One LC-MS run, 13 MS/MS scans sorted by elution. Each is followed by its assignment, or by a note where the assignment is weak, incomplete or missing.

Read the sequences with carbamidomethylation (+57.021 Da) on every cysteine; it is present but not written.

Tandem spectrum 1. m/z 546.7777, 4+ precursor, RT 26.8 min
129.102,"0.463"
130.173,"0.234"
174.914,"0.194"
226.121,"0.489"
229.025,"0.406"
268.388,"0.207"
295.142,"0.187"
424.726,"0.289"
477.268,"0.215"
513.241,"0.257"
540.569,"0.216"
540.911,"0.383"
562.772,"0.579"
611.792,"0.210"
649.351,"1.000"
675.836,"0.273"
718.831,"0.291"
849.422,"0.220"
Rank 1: SSHGSSKPQEVPQSVTATAASK, probability 60%; alternatively something else, probability 40%
Fragment matches:
| m/z | ion |
|---|---|
| 129.102 | y1-H2O |
| 477.268 | y5 |
| 513.241 | b10²⁺ |
| 562.772 | b11²⁺ |
| 649.351 | y7 |
| 718.831 | b14²⁺ |

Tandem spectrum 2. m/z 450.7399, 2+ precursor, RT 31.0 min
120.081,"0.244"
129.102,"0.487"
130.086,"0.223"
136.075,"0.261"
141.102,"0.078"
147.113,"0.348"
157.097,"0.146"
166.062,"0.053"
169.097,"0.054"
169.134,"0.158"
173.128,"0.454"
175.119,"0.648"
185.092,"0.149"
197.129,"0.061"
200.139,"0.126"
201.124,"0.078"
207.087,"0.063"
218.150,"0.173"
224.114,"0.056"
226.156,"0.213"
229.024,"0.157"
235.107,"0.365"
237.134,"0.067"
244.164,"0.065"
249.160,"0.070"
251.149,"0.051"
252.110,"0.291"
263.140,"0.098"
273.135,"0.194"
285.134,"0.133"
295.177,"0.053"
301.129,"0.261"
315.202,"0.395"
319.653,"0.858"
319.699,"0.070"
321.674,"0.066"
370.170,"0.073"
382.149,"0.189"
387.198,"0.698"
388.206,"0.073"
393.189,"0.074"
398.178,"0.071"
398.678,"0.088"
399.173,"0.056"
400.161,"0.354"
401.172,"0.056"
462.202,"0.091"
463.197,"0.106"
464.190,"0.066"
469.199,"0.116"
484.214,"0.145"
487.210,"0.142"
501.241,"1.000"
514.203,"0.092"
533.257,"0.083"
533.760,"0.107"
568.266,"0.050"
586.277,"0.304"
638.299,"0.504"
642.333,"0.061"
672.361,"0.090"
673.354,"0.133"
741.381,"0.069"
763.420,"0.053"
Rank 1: HYWVPAK, probability 99%
Fragment matches:
| m/z | ion |
|---|---|
| 129.102 | y1-H2O |
| 130.086 | y1-NH3 |
| 136.075 | immonium Y |
| 147.113 | y1 |
| 200.139 | y2-H2O |
| 201.124 | y2-NH3 |
| 218.150 | y2 |
| 273.135 | a2 |
| 301.129 | b2 |
| 315.202 | y3 |
| 469.199 | b3-H2O |
| 487.210 | b3 |
| 568.266 | b4-H2O |
| 586.277 | b4 |
| 763.420 | y6 |

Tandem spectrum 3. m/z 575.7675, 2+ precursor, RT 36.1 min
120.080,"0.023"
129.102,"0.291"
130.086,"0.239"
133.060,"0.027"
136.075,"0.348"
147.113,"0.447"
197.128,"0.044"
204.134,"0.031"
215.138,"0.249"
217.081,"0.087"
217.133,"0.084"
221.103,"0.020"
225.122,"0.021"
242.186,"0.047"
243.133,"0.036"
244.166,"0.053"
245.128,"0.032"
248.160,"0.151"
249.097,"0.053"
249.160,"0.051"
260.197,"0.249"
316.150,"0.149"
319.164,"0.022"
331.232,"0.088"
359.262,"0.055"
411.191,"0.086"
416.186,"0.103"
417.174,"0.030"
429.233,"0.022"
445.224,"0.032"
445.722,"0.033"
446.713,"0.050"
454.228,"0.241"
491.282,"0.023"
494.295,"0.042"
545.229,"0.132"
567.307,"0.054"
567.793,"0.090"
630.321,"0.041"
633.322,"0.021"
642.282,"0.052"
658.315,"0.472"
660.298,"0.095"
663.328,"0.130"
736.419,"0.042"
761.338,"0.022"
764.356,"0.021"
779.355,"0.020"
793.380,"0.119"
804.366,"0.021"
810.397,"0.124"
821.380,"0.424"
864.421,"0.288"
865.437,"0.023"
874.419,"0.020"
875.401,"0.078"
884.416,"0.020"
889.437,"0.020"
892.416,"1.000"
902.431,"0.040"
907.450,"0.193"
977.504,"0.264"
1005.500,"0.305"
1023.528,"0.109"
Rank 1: [Gln->pyro-Glu]-QHGPDGQGFPK, probability 90%
Fragment matches:
| m/z | ion |
|---|---|
| 120.080 | immonium F |
| 129.102 | y1-H2O |
| 130.086 | y1-NH3 |
| 147.113 | y1 |
| 221.103 | a2 |
| 244.166 | y2 |
| 249.097 | b2 |
| 884.416 | y9-H2O |
| 902.431 | y9 |
Likely co-fragmented peptide: RGSDELYAIK (2+), giving y2 260.197, y3 331.232, b4 416.186, y4 494.295, b5 545.229, b6 658.315, y6 736.419, b7 821.380, b8 892.416, b9 1005.500

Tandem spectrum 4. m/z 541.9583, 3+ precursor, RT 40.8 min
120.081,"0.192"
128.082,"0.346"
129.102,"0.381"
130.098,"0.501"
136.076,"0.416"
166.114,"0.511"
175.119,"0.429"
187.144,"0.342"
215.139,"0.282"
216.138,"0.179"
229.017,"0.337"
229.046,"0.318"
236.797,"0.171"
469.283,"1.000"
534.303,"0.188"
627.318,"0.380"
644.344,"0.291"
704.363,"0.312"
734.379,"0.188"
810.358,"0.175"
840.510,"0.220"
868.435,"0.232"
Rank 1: RFTPTTIYPTDRR, probability 90%
Fragment matches:
| m/z | ion |
|---|---|
| 120.081 | immonium F |
| 136.076 | immonium Y |
| 166.114 | y2²⁺ |
| 175.119 | y1 |
| 627.318 | y5-NH3 |
| 644.344 | y5 |
| 704.363 | b6 |
| 734.379 | y12²⁺ |

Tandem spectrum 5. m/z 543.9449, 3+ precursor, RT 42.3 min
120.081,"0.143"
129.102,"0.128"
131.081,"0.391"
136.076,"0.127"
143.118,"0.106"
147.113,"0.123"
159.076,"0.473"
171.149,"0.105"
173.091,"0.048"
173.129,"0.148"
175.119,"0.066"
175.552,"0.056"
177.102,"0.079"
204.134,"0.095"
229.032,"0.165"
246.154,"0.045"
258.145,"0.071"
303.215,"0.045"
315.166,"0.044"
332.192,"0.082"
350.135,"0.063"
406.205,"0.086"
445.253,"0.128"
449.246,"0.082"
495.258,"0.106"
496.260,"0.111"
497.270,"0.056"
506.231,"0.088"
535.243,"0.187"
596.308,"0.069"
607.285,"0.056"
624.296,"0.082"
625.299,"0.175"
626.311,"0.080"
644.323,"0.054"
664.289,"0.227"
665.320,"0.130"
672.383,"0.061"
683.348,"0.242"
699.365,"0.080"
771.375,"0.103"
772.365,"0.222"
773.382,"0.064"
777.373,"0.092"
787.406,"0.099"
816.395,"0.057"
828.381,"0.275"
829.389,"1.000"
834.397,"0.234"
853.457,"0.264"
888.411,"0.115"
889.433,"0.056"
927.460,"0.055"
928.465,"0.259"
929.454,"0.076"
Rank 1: RVEGPGSLGLEESGSR, probability 99%
Fragment matches:
| m/z | ion |
|---|---|
| 120.081 | b2-NH3²⁺ |
| 175.119 | y1 |
| 258.145 | int(GSL) |
| 315.166 | int(GSLG) |
| 406.205 | y4 |
| 535.243 | y5 |
| 596.308 | b6 |
| 664.289 | y6 |
| 683.348 | b7 |
| 777.373 | y7 |
| 816.395 | y8-H2O |
| 834.397 | y8 |
| 853.457 | b9 |

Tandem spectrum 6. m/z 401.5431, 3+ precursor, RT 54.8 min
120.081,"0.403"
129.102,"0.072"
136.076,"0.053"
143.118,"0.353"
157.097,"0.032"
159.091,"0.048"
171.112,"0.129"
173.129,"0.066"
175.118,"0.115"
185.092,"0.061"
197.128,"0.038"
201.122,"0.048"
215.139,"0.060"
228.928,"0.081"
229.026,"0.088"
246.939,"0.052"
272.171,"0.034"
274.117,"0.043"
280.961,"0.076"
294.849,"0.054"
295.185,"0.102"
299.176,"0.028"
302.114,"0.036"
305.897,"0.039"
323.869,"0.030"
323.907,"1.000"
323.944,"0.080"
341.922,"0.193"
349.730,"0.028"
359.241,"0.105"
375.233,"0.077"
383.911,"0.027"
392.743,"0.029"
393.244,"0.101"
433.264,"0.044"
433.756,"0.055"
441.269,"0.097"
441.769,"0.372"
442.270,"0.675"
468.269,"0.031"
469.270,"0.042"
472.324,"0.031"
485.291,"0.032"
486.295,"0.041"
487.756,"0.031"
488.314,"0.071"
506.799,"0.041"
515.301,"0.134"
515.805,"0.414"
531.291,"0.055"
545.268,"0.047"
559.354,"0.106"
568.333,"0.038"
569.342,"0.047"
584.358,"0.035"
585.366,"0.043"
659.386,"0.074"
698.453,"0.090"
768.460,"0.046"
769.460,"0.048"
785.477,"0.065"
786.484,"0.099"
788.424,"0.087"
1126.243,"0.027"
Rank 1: IDWEKLENR, probability 90%
Fragment matches:
| m/z | ion |
|---|---|
| 159.091 | immonium W |
| 175.118 | y1 |
| 201.122 | a2 |
| 487.756 | y7²⁺ |
| 531.291 | y4 |
| 545.268 | y8²⁺ |
| 659.386 | y5 |
| 788.424 | y6 |

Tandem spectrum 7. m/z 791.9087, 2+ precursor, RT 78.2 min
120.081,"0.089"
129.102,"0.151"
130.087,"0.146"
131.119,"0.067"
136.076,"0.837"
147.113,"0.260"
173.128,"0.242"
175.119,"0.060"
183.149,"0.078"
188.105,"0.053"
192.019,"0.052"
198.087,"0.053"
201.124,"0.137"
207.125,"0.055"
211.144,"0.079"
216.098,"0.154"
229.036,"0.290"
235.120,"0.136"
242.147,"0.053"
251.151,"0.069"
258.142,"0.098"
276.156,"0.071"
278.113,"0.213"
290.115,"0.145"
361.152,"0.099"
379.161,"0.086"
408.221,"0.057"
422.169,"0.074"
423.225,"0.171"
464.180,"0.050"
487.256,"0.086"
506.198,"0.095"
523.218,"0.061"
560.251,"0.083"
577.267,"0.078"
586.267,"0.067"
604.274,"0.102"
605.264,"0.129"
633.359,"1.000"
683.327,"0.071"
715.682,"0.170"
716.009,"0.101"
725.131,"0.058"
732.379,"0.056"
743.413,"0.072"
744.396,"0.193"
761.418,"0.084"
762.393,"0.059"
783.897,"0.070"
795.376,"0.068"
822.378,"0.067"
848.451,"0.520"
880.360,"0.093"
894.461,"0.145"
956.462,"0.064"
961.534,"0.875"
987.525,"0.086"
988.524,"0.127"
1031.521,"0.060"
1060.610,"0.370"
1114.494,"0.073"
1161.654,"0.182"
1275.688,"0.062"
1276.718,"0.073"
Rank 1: GSYNTVLSQPLFEK, probability 99%
Fragment matches:
| m/z | ion |
|---|---|
| 120.081 | immonium F |
| 129.102 | y1-H2O |
| 130.087 | y1-NH3 |
| 136.076 | immonium Y |
| 147.113 | y1 |
| 173.128 | int(TV-CO) |
| 183.149 | int(PL-CO) |
| 198.087 | int(NT-H2O) |
| 201.124 | int(TV) |
| 211.144 | int(PL) |
| 216.098 | int(NT) |
| 258.142 | y2-H2O |
| 276.156 | y2 |
| 278.113 | int(YN) |
| 290.115 | b3-H2O |
| 361.152 | int(YNT-H2O) |
| 379.161 | int(YNT) |
| 422.169 | b4 |
| 423.225 | y3 |
| 487.256 | int(PLFE) |
| 506.198 | b5-NH3 |
| 523.218 | b5 |
| 604.274 | b6-H2O |
| 605.264 | b6-NH3 |
| 633.359 | y5 |
| 743.413 | y6-H2O |
| 744.396 | y6-NH3 |
| 761.418 | y6 |
| 848.451 | y7 |
| 961.534 | y8 |
| 1060.610 | y9 |
| 1161.654 | y10 |
| 1275.688 | y11 |

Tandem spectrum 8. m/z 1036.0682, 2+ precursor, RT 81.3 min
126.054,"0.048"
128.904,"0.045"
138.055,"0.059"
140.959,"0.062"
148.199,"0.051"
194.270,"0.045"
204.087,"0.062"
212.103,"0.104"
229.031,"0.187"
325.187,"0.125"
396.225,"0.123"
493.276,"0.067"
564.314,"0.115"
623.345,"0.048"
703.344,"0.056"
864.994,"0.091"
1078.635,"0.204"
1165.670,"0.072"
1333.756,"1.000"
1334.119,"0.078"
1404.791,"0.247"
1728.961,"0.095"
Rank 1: SSPAPNLAPASPGPAQLQLVR, probability 90%
Fragment matches:
| m/z | ion |
|---|---|
| 212.103 | int(PN) |
| 325.187 | int(PNL) |
| 396.225 | int(APNL) |
| 493.276 | int(PAPNL) |
| 564.314 | int(PAPNLA) |
| 864.994 | y17²⁺ |
| 1078.635 | y10 |
| 1165.670 | y11 |
| 1333.756 | y13 |
| 1404.791 | y14 |
| 1728.961 | y17 |

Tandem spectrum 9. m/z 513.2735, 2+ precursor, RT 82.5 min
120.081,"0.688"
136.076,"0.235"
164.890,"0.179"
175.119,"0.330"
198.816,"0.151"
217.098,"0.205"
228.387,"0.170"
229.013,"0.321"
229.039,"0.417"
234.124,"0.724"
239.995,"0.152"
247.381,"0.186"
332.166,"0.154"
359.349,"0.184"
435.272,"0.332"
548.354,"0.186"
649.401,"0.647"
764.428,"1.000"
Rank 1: NFDTIFLR, probability 99%
Fragment matches:
| m/z | ion |
|---|---|
| 120.081 | immonium F |
| 175.119 | y1 |
| 234.124 | a2 |
| 435.272 | y3 |
| 548.354 | y4 |
| 649.401 | y5 |
| 764.428 | y6 |

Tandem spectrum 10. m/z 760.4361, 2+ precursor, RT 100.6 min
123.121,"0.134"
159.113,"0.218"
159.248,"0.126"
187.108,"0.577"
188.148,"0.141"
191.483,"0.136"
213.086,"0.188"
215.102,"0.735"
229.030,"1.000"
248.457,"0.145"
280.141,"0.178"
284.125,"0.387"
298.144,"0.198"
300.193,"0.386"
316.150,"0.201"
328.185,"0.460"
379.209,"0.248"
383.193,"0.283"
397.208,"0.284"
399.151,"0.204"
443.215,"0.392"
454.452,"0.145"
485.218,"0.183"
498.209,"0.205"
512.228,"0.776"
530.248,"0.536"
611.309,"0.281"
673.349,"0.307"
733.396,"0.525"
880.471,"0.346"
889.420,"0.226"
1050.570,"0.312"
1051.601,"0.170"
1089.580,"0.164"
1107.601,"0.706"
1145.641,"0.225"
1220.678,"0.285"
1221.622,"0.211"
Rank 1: SVIIGGLFPGIQYR, probability 90%
Fragment matches:
| m/z | ion |
|---|---|
| 159.113 | a2 |
| 187.108 | b2 |
| 300.193 | b3 |
| 733.396 | y6 |
| 880.471 | y7 |
| 1050.570 | y9 |
| 1107.601 | y10 |
| 1220.678 | y11 |
Likely co-fragmented peptide: AAHVFFTDSCPDALFNELVK (3+), giving b3 280.141, b4 379.209, b6 673.349, b8 889.420

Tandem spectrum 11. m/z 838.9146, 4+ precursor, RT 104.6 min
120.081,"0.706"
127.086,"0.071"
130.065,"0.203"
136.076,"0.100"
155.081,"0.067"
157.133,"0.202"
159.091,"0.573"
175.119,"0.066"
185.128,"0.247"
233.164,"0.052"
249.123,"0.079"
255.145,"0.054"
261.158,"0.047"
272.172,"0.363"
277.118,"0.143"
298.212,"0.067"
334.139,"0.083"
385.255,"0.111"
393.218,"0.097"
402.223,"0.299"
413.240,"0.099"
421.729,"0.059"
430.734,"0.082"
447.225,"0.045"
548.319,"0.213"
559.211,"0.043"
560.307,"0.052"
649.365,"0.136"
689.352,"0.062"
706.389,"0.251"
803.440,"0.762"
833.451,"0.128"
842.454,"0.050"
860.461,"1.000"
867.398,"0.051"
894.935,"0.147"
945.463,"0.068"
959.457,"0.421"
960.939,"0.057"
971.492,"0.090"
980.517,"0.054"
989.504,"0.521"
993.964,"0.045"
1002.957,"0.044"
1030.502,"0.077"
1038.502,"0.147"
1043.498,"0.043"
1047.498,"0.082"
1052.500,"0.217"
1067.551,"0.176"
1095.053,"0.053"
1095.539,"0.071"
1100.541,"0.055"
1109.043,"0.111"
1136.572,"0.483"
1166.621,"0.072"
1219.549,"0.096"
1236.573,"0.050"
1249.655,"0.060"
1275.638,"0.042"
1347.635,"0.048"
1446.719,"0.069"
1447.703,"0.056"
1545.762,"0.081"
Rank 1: ALLDFEDKDGDKVVAGDEWLFEGPGTYIPR, probability 99%
Fragment matches:
| m/z | ion |
|---|---|
| 120.081 | immonium F |
| 127.086 | int(GP-CO) |
| 136.076 | immonium Y |
| 155.081 | int(GP) |
| 157.133 | a2 |
| 159.091 | immonium W |
| 175.119 | y1 |
| 185.128 | b2 |
| 233.164 | int(LF-CO) |
| 249.123 | int(FE-CO) |
| 255.145 | y2-NH3 |
| 261.158 | int(LF) |
| 272.172 | y2 |
| 277.118 | int(FE) |
| 298.212 | b3 |
| 334.139 | int(FEG) |
| 385.255 | y3 |
| 393.218 | y7-H2O²⁺ |
| 402.223 | y7²⁺ |
| 413.240 | b4 |
| 421.729 | y8-H2O²⁺ |
| 430.734 | y8²⁺ |
| 447.225 | int(LFEG) |
| 548.319 | y4 |
| 560.307 | b5 |
| 649.365 | y5 |
| 689.352 | b6 |
| 706.389 | y6 |
| 803.440 | y7 |
| 842.454 | y8-H2O |
| 860.461 | y8 |
| 894.935 | b17²⁺ |
| 945.463 | y17-NH3²⁺ |
| 959.457 | b18²⁺ |
| 971.492 | y9-H2O |
| 989.504 | y9 |
| 1043.498 | b19-H2O²⁺ |
| 1047.498 | b9 |
| 1052.500 | b19²⁺ |
| 1067.551 | y19²⁺ |
| 1109.043 | b20²⁺ |
| 1136.572 | y10 |
| 1219.549 | b11 |
| 1249.655 | y11 |
| 1347.635 | b12 |
| 1446.719 | b13 |

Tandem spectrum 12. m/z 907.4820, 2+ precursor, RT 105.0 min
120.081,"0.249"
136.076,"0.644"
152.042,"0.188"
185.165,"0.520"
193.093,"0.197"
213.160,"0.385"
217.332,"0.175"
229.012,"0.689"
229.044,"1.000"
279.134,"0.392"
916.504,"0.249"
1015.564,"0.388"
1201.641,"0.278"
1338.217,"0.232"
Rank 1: LVAEEAWVLTEELSPK, probability 90%
Fragment matches:
| m/z | ion |
|---|---|
| 185.165 | a2 |
| 213.160 | b2 |
| 916.504 | y8 |
| 1015.564 | y9 |
| 1201.641 | y10 |

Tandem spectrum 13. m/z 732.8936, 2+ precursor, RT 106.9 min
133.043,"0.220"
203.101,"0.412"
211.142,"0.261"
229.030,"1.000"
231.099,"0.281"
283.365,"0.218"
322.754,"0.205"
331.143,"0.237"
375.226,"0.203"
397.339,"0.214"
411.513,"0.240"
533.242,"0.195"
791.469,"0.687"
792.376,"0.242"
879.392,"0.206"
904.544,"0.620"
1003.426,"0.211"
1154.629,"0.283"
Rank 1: TECGLLGFVLDLK, probability 90%
Fragment matches:
| m/z | ion |
|---|---|
| 133.043 | immonium C(cam) |
| 203.101 | a2 |
| 231.099 | b2 |
| 331.143 | int(CGL) |
| 375.226 | y3 |
| 791.469 | y7 |
| 904.544 | y8 |

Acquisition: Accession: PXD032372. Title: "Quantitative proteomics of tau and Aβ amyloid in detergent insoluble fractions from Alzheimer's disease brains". Origin (species): Homo sapiens. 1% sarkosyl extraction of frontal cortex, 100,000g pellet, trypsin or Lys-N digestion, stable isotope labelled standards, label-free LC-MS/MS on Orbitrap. Experimental condition: material: frontal cortex; clinical group: Alzheimer's disease. Peptides were produced with trypsin as the protease. Measured on Orbitrap Eclipse (HCD).